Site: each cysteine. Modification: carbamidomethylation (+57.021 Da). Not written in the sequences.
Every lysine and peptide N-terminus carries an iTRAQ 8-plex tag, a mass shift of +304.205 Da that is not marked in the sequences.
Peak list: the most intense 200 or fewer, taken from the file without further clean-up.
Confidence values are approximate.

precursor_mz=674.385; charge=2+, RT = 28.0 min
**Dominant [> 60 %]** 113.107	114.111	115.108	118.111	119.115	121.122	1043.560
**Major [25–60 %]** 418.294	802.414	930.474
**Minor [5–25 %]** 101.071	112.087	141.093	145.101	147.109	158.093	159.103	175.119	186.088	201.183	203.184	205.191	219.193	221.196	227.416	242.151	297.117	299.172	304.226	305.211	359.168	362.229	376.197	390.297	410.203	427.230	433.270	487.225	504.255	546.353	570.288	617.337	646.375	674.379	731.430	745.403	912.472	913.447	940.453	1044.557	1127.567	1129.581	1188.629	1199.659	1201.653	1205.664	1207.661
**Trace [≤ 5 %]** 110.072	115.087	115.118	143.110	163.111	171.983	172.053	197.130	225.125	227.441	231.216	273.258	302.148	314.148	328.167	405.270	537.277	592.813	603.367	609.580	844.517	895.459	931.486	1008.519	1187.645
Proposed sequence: LQGQLQGGSR
Probability: 0.99
Chemical formula: C49[13C]7H98N19[15N]O18 | Calculated mass: 1346.7573 Da | Matched intensity: 63% | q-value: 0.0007
Peaks accounted for: 175.119 (y1), 376.197 (y4), 504.255 (y5), 617.337 (y6), 745.403 (y7), 802.414 (y8), 930.474 (y9), 418.294 (b1), 546.353 (b2), 603.367 (b3), 731.430 (b4), 844.517 (b5), 158.093 (y1-NH3), 302.148 (y3-NH3), 359.168 (y4-NH3), 487.225 (y5-NH3), 912.472 (y9-H2O), 913.447 (y9-NH3), 390.297 (a1), 299.172 (int. GQL), 314.148 (int. QGQ), 427.230 (int. QGQL), 101.071 (Q immonium), 112.087 (R-NH3 immonium), 305.211 (tag ion), 113.107 (reporter ion), 114.111 (reporter ion), 115.108 (reporter ion), 115.118 (reporter ion), 118.111 (reporter ion), 119.115 (reporter ion), 121.122 (reporter ion), 931.486 (y9 isotope)

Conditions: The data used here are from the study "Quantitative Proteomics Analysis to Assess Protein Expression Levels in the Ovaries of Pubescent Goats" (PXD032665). Origin (species): Capra hircus. Sample conditions: strain: Anhui white goat; material: ovary; itraq mix: prepubertal and pubertal ovaries. The proteins were cleaved with trypsin. Spectra were acquired on Q Exactive HF.